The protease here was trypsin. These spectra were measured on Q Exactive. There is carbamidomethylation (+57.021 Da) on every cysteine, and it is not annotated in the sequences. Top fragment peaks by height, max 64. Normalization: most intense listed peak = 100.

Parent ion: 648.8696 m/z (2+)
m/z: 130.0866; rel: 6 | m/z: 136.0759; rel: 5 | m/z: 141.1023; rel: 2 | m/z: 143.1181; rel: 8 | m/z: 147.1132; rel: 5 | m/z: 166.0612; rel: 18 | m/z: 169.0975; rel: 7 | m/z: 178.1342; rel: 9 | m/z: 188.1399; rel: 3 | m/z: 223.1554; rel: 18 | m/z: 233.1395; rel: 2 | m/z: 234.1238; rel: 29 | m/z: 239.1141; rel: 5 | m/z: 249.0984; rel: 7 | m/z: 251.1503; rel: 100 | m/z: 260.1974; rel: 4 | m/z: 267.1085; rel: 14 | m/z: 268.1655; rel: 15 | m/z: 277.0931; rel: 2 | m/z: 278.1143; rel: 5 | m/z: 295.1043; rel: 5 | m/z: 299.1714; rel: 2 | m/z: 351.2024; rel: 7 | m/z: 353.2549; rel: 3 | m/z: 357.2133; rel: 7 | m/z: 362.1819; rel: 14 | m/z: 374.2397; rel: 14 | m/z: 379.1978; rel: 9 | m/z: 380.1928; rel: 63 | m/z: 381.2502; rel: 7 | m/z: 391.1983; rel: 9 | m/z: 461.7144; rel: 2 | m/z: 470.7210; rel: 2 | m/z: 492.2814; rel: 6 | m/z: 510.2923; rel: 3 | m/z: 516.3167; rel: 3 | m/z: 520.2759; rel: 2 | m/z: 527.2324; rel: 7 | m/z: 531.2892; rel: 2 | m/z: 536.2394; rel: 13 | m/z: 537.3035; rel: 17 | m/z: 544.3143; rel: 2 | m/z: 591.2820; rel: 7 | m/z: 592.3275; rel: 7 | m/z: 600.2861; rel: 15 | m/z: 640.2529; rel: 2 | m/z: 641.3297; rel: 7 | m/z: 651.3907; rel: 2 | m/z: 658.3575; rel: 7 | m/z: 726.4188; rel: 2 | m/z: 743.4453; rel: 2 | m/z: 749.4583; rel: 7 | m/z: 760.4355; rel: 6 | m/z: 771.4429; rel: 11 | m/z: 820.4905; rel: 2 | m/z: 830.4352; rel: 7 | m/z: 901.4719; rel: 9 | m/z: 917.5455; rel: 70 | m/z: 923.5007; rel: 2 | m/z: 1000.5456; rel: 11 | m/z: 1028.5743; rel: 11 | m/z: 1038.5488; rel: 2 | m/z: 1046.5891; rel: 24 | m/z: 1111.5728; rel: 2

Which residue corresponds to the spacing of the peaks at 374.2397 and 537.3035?
Gap 163.0638: tyrosine (Y), residue mass 163.0633.

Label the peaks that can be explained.
- y1, 147.1132
- y2, 260.1974
- y3, 374.2397
- y4, 537.3035
- y6, 749.4583
- y7, 820.4905
- y8, 917.5455
- y9, 1046.5891
- y10(2+), 592.3275
- b2, 251.1503
- b3, 380.1928
- b7, 760.4355
- b8, 923.5007
- y1-NH3, 130.0866
- y3-NH3, 357.2133
- y4-NH3, 520.2759
- y9-H2O, 1028.5743
- b2-H2O, 233.1395
- b3-H2O, 362.1819
- a2, 223.1554
- PA-CO internal, 141.1023
- PA internal, 169.0975
- HE-CO internal, 239.1141
- HE-H2O internal, 249.0984
- HE internal, 267.1085
- PAV internal, 268.1655
- YN internal, 278.1143
- PAVL internal, 381.2502
- LYN internal, 391.1983
- PAVLY internal, 544.3143
- PAVLYN internal, 658.3575
- immonium Y, 136.0759

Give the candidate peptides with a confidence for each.
LHEPAVLYNLK (confidence 99%)

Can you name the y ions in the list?
y1, y2, y3, y4, y6, y7, y8, y9 and y10.

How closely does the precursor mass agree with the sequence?
The calculated value is m/z 648.8692, and the resulting error is +0.7 ppm.

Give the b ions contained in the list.
b2, b3, b7 and b8.

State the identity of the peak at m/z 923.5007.
The identity of the m/z 923.5007 peak is b8: the first 8 residues (LHEPAVLY), charge 1+.